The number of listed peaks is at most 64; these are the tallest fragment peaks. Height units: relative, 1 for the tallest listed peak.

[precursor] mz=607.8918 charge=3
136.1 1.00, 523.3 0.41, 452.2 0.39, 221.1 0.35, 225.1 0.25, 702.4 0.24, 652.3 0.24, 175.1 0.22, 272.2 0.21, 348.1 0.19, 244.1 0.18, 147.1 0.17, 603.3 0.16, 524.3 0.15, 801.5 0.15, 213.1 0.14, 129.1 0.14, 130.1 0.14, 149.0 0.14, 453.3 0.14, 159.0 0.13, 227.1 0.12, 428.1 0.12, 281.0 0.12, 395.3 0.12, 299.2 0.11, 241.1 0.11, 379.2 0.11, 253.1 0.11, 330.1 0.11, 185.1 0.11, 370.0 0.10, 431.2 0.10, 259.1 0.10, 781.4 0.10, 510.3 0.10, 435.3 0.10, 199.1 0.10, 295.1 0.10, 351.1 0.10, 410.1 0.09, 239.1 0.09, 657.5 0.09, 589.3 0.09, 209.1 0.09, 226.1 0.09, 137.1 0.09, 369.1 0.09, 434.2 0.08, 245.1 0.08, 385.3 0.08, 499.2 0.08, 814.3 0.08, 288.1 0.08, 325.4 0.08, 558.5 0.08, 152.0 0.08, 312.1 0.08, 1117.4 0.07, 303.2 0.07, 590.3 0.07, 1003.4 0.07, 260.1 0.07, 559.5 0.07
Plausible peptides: {"DQWGS[Phospho]EEEEEAGGYR": "secure, 99%"}
Modifications: phosphorylation on S5
Elemental formula: C72H101N20O34P
Mass error: +0.5 ppm
Matched intensity: 37%
Cleavages seen: 7 of 14
Organism: Mus musculus
Neutral mass: 1820.654 Da
Peak assignments:
* 175.1 = y(1)
* 395.3 = y(3)
* 452.2 = y(4)
* 523.3 = y(5)
* 652.3 = y(6)
* 781.4 = y(7)
* 244.1 = b(2)
* 434.2 = y(4)-H2O
* 814.3 = b(7)-H3PO4
* 227.1 = b(2)-NH3 or y(4)++
* 136.1 = imm Y
* 159.0 = imm W
* 453.3 = y(4) M+1
* 524.3 = y(5) M+1

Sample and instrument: Sample origin: Mus musculus. Measured on Orbitrap Fusion Lumos. Fragment m/z values are accurate only to about 0.5.